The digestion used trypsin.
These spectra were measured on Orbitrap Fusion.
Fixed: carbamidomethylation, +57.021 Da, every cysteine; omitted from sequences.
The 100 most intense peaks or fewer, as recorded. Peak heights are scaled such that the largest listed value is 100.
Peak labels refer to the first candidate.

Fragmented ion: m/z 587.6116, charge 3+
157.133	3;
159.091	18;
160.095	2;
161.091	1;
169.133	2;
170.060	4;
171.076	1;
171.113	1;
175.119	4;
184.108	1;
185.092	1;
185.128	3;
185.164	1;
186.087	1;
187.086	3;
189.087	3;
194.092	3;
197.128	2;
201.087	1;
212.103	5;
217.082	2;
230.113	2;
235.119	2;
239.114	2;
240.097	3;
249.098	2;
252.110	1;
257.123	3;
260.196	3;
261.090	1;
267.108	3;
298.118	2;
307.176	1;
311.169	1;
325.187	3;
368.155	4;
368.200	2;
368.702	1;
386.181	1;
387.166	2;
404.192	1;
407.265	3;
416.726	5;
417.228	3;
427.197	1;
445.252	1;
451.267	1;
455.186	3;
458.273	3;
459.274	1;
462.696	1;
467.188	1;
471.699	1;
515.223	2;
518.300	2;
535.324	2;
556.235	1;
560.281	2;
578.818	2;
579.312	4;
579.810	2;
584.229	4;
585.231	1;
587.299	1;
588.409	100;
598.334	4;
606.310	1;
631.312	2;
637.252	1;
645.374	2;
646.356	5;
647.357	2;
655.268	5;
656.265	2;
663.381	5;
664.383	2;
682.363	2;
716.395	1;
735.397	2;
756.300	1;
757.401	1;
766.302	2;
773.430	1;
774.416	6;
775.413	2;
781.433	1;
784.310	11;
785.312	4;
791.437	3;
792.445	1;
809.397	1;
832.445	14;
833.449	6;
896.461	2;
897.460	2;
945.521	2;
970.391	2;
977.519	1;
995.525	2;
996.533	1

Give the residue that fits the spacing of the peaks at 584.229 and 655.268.
The gap comes to 71.039. The residue that fits is alanine (A), residue mass 71.037.

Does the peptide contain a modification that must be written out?
No modifications to list.

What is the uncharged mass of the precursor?
Result 1759.813 Da; calc: (m/z − 1.00728) × 3.

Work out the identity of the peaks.
y2 at 260.196; y3 at 407.265; y4 at 535.324; y5 at 663.381; y6 at 791.437; y7 at 977.519; b2 at 189.087; b4 at 455.186; b5 at 584.229; b6 at 655.268; b7 at 784.310; b8 at 970.391; y4-NH3 at 518.300; y5-NH3 at 646.356; y6-NH3 at 774.416; b2-H2O at 171.076; b6-H2O at 637.252; b7-H2O at 766.302; a2 at 161.091; a5 at 556.235; internal AEW at 387.166; internal QQF at 404.192; internal EHEA at 467.188; internal AEWQ at 515.223; imm(W) at 159.091; imm(W) isotope at 160.095; b5 isotope at 585.231; y5-NH3 isotope at 647.357; b6 isotope at 656.265; y5 isotope at 664.383; y6-NH3 isotope at 775.413; b7 isotope at 785.312; y6 isotope at 792.445

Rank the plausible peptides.
TSEHEAEWQQQFLK (confidence 99%)